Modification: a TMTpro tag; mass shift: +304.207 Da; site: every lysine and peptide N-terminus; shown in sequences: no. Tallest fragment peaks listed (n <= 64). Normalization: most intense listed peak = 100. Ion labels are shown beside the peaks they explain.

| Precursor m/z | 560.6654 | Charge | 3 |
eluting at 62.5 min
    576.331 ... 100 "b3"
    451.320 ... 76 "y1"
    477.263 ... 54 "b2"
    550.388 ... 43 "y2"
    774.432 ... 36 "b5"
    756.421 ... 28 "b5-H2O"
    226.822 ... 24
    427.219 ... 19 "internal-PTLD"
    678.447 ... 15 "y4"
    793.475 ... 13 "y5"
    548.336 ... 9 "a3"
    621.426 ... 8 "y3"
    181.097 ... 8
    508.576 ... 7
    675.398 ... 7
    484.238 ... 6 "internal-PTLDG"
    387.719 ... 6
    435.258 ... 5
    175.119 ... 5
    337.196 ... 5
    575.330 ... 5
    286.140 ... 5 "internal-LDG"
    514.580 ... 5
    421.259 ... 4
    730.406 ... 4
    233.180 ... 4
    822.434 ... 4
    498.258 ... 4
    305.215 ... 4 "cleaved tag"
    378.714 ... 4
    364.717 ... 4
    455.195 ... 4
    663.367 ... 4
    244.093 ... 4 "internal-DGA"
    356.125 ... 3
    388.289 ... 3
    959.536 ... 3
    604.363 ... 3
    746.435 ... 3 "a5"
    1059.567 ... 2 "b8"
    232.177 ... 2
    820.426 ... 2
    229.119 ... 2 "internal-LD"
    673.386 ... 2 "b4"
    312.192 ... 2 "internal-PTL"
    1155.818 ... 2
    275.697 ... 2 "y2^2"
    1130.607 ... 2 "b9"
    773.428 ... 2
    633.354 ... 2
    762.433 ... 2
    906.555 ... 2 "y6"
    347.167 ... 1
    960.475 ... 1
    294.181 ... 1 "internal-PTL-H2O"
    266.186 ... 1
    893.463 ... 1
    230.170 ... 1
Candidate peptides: {"GDVPTLDGAVK": "secure"}
Modified residues: only the fixed ones
Molecular formula: C62[13C]14H128N14[15N]4O23
Monoisotopic mass: 1678.9751 Da
Precursor error: -0.4 ppm
Explained intensity: 75%
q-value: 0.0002
Order taken from the database: G1-D2

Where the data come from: The protein sample was treated with trypsin for digestion. The instrument in this experiment was Orbitrap Fusion Lumos.